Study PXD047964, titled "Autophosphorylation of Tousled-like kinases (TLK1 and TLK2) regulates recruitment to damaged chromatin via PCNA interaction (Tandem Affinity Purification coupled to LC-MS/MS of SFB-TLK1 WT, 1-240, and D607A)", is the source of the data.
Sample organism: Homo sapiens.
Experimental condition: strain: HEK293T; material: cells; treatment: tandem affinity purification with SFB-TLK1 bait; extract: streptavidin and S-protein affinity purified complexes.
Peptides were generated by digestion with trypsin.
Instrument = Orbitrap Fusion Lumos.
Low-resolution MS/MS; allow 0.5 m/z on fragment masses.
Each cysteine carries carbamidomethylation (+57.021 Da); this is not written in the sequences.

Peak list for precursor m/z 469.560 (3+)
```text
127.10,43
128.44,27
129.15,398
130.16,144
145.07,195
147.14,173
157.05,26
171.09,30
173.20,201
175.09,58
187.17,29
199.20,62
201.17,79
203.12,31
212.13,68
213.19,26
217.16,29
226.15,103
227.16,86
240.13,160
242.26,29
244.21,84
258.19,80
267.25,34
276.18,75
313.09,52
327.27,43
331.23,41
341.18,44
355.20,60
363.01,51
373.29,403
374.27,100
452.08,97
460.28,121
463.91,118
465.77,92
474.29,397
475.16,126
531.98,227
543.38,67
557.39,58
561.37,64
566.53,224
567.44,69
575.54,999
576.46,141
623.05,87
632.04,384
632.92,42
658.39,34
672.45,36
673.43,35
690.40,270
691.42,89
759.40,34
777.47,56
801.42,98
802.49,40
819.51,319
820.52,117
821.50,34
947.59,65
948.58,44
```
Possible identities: {"GSLSDKESETPEK": 0.99}
PTMs: none
Calculated monoisotopic mass: 1405.6573 Da
Cleavages seen: 10 of 12
Specificity: one end was not made by the enzyme
Stretches of unproven order: G1-S2, S8-E9
Ion assignments: {"127.10": "b2-H2O", "129.15": "y1-H2O", "145.07": "b2", "147.14": "y1", "173.20": "b4++", "187.17": "y3++", "240.13": "b3-H2O", "276.18": "y2", "327.27": "b4-H2O", "373.29": "y3", "374.27": "y3 13C", "460.28": "b5", "463.91": "prec-H2O+++", "474.29": "y4", "475.16": "y4 13C", "531.98": "y9++", "566.53": "b11++ or y10-H2O++", "575.54": "y10++", "623.05": "y11-H2O++", "632.04": "y11++", "690.40": "y6", "691.42": "y6 13C", "801.42": "y7-H2O", "802.49": "y7-H2O 13C", "819.51": "y7", "820.52": "y7 13C", "947.59": "y8", "948.58": "y8 13C"}